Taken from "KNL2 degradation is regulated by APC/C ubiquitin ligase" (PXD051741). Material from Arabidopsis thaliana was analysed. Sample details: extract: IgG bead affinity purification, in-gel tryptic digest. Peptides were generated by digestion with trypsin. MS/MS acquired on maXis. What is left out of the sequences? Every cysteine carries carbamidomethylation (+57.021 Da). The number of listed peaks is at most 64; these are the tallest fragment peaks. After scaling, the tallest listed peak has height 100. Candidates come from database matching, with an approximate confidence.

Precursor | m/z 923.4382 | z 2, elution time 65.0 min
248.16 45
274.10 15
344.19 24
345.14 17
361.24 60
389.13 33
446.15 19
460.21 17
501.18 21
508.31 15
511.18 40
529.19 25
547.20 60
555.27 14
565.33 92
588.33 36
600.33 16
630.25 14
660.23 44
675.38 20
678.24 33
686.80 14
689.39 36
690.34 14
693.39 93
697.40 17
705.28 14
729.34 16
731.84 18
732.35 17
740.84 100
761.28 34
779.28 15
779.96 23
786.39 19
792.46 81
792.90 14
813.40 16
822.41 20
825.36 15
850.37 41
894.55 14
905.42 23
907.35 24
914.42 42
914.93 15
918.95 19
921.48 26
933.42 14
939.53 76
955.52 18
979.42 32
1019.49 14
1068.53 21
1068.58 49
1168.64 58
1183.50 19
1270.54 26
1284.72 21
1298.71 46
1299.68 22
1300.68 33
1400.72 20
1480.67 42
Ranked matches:
1. SDADGTMTQFVQGFITK	firm
Mods: none
Calculated mass: 1844.8615 Da
Share of listed intensity explained: 53%
Cleavages seen: 14 of 16
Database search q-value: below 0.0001
Order not shown by the fragments: S1-D2, T16-K17
Peak annotations: 248.16 is y2 | 361.24 is y3 | 508.31 is y4 | 565.33 is y5 | 693.39 is y6 | 792.46 is y7 | 939.53 is y8 | 1168.64 is y10 | 1299.68 is y11 | 1400.72 is y12 | 822.41 is y15++ | 274.10 is b3 | 389.13 is b4 | 446.15 is b5 | 547.20 is b6 | 678.24 is b7 | 779.28 is b8 | 907.35 is b9 | 675.38 is y6-H2O | 813.40 is y15-H2O++ | 529.19 is b6-H2O | 660.23 is b7-H2O | 761.28 is b8-H2O | 914.42 is precursor-H2O++ | 914.93 is precursor-NH3++ | 345.14 is internal ADGT | 1300.68 is y11 M+1